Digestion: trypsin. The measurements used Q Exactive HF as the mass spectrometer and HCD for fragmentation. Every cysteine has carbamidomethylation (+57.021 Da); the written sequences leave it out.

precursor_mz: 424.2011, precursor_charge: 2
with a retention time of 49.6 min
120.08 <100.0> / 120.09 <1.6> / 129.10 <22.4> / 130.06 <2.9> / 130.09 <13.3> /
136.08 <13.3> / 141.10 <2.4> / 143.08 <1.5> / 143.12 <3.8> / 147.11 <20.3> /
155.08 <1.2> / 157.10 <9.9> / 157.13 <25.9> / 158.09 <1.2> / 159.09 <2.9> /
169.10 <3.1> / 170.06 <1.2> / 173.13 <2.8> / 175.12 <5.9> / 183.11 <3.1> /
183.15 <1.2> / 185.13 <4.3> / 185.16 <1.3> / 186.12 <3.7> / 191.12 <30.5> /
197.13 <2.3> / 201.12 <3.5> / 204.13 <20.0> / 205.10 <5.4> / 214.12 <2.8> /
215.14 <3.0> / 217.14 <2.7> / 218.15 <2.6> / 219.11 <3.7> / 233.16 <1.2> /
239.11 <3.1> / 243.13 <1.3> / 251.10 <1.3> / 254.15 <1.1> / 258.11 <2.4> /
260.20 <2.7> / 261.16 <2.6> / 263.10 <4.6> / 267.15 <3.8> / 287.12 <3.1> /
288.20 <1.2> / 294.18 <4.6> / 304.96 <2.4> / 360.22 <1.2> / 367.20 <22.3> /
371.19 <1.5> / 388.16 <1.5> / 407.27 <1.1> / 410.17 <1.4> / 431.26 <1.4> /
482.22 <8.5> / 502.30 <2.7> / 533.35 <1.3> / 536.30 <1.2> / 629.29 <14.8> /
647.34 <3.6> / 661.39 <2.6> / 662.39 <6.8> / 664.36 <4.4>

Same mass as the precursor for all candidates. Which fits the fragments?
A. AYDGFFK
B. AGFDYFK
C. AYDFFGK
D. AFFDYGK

Answer: D, AFFDYGK. Matched b and y fragment ions: 2 for A, 2 for B, 2 for C and 6 for D.

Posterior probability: 99%
Marked peaks:
120.08  imm F
129.10  y1-H2O
130.09  y1-NH3
136.08  imm Y
147.11  y1
186.12  y2-H2O
191.12  a2
204.13  y2
219.11  b2
263.10  int(FD)
367.20  y3
410.17  int(FFD)
482.22  y4
629.29  y5